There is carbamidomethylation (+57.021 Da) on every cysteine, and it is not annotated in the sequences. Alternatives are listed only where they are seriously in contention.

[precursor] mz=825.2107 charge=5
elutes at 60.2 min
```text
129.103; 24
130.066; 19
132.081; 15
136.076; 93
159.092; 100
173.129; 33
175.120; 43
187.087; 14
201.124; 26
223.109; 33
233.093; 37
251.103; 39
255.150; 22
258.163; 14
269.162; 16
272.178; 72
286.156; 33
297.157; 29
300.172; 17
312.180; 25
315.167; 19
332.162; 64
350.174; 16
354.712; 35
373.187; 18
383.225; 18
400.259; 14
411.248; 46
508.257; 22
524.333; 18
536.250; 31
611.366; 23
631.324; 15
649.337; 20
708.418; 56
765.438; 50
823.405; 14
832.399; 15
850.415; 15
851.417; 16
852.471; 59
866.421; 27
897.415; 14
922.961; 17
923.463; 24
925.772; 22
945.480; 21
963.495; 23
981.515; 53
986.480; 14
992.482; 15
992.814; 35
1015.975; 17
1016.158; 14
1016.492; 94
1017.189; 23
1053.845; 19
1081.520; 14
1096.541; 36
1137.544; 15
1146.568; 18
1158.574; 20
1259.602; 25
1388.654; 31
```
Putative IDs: no peptide assigned
Observed mass: 4121.017 Da

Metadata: The sample derives from Homo sapiens. The sample: material: lens fiber cells; extract: urea-soluble fraction. Enzymatic digestion was performed using trypsin. The peptide ions were fragmented by HCD; the mass spectrometer was Q Exactive.